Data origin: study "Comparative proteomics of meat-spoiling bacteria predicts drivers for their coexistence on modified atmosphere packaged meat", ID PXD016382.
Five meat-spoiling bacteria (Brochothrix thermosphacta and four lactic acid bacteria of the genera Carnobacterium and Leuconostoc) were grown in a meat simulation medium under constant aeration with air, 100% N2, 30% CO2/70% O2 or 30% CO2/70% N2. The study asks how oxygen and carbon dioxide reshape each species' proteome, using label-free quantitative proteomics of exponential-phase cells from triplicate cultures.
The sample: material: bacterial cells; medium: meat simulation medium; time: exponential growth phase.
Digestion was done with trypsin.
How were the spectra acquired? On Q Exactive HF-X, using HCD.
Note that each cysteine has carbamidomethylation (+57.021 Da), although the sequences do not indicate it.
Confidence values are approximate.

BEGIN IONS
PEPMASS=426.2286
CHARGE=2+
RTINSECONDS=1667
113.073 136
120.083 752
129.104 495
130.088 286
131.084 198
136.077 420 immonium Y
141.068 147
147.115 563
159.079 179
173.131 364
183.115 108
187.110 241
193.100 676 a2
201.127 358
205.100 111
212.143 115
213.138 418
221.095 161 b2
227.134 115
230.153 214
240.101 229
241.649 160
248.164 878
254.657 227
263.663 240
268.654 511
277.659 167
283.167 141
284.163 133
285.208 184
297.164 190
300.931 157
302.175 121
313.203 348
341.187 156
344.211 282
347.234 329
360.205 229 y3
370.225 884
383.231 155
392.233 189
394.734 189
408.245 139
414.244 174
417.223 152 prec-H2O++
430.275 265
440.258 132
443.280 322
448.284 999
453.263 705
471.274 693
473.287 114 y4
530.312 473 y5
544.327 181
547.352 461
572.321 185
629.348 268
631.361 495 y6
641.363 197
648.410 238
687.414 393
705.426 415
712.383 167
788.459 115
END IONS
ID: GYTGIQGR
Conf.: 90%
PTMs: none
Molecular formula: C36H58N12O12
Calculated mass: 850.4297 Da
Explained intensity: 14%
Cleavages seen: 4 of 7
Protein's organism: Brochothrix thermosphacta
Another precursor seems to contribute: RGVGTTGTVTVTK [z=3] - 147.115 is y1 | 248.164 is y2 | 313.203 is b3 | 347.234 is y3 | 370.225 is b4 | 448.284 is y4 | 471.274 is b5 | 547.352 is y5 | 572.321 is b6 | 629.348 is b7 | 705.426 is y7